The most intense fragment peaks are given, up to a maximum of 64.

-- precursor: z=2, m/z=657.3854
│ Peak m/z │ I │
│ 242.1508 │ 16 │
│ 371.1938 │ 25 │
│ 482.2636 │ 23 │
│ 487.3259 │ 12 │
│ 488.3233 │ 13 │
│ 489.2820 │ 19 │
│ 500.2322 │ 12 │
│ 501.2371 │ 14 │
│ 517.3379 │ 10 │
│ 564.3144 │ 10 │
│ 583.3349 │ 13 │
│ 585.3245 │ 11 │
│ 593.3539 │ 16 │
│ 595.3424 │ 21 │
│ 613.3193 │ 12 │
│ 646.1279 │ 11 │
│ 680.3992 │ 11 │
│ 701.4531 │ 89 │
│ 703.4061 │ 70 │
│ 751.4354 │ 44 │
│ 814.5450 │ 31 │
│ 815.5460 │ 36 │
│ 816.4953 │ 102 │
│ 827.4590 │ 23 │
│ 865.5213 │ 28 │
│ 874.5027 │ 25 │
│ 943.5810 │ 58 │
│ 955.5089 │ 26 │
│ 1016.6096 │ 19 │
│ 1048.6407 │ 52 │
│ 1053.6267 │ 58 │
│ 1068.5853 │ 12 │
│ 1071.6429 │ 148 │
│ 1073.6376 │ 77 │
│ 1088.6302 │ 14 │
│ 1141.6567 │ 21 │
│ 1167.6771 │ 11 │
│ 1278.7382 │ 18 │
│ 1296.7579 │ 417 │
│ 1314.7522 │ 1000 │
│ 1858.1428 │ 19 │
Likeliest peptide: LEQELK(+86.04)QIVK [0.90]
PTMs: hydroxyisobutyrylation on K6
Formula: C59H104N14O19
Theoretical neutral mass: 1312.7602 Da
Backbone bonds with an ion: 8 of 9
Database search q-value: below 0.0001
Protein: Exocyst complex component 4 (Exoc4, O35382)
Location: 304-313
Organism: Mus musculus
Precursor neutral mass: 1312.756 Da
Assigned peaks:
- 371.1938: b3
- 487.3259: y4
- 500.2322: b4
- 585.3245: a5
- 613.3193: b5
- 701.4531: y5
- 814.5450: y6
- 827.4590: b6
- 943.5810: y7
- 955.5089: b7
- 1053.6267: y8-H2O
- 1068.5853: b8
- 1071.6429: y8
- 1167.6771: b9

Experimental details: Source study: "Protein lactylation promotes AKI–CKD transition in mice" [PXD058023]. The analysed material came from Mus musculus. The study asks whether protein lactylation drives the transition from acute kidney injury to chronic kidney disease in mice. Severe and moderate ischemic AKI models (35 or 25 min bilateral renal ischemia) were compared, and the lactylome of kidney tissue was profiled over time after injury. Recorded for this sample: material: kidney. Peptides were generated by digestion with trypsin. Instrument for these spectra: timsTOF Pro. Note that fragments of known charge are reported as if singly charged.